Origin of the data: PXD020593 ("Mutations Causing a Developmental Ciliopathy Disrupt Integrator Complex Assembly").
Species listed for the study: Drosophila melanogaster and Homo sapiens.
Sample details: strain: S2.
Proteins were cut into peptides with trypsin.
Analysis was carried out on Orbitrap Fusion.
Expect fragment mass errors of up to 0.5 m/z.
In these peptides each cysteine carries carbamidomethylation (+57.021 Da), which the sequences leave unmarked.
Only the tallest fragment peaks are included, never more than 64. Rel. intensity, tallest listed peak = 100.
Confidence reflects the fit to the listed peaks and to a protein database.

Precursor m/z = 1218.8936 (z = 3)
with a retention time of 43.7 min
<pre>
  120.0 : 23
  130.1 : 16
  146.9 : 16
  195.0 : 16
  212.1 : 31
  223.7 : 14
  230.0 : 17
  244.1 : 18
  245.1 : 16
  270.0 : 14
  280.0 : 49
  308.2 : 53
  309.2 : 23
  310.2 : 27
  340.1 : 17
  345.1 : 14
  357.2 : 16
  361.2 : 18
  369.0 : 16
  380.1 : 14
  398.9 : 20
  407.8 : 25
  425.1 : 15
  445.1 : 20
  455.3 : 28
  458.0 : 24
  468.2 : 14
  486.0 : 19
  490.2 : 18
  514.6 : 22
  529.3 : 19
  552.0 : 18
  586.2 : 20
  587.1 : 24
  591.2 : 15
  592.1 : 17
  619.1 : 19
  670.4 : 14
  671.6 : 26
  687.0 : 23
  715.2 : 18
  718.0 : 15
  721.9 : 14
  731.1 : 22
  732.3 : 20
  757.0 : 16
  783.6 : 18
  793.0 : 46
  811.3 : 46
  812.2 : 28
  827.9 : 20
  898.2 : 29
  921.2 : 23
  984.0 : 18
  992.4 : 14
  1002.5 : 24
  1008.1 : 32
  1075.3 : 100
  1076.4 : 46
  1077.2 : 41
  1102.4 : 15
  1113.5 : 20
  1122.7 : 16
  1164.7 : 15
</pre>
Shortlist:
- EGETSPPIPNPVWTFEQCFAEYPDMLEEITK [90%]
PTMs: only the fixed ones
Chemical formula: C165H240N36O54S2
Theoretical neutral mass: 3653.6582 Da
Mass error: +0.2 ppm
Matched intensity: 21%
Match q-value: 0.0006
Source protein: RNA helicase (Dmel\CG7878, Q7K4L8)
Organism: Drosophila melanogaster
Annotated peaks:
<pre>
  120.0 : 23 <imm(F)>
  130.1 : 16 <y1-NH3>
  146.9 : 16 <y1>
  195.0 : 16 <?>
  212.1 : 31 <?>
  223.7 : 14 <?>
  230.0 : 17 <?>
  244.1 : 18 <?>
  245.1 : 16 <?>
  270.0 : 14 <?>
  280.0 : 49 <?>
  308.2 : 53 <?>
  309.2 : 23 <?>
  310.2 : 27 <y5^2+>
  340.1 : 17 <?>
  345.1 : 14 <?>
  357.2 : 16 <?>
  361.2 : 18 <y3>
  369.0 : 16 <?>
  380.1 : 14 <?>
  398.9 : 20 <?>
  407.8 : 25 <?>
  425.1 : 15 <?>
  445.1 : 20 <?>
  455.3 : 28 <?>
  458.0 : 24 <?>
  468.2 : 14 <?>
  486.0 : 19 <?>
  490.2 : 18 <y4>
  514.6 : 22 <?>
  529.3 : 19 <?>
  552.0 : 18 <?>
  586.2 : 20 <?>
  587.1 : 24 <?>
  591.2 : 15 <?>
  592.1 : 17 <?>
  619.1 : 19 <?>
  670.4 : 14 <?>
  671.6 : 26 <?>
  687.0 : 23 <?>
  715.2 : 18 <?>
  718.0 : 15 <?>
  721.9 : 14 <?>
  731.1 : 22 <?>
  732.3 : 20 <?>
  757.0 : 16 <?>
  783.6 : 18 <?>
  793.0 : 46 <?>
  811.3 : 46 <b8>
  812.2 : 28 <b8 13C>
  827.9 : 20 <?>
  898.2 : 29 <?>
  921.2 : 23 <?>
  984.0 : 18 <?>
  992.4 : 14 <?>
  1002.5 : 24 <?>
  1008.1 : 32 <?>
  1075.3 : 100 <y9 or y17^2+>
  1076.4 : 46 <?>
  1077.2 : 41 <?>
  1102.4 : 15 <b11-NH3>
  1113.5 : 20 <?>
  1122.7 : 16 <?>
  1164.7 : 15 <?>
</pre>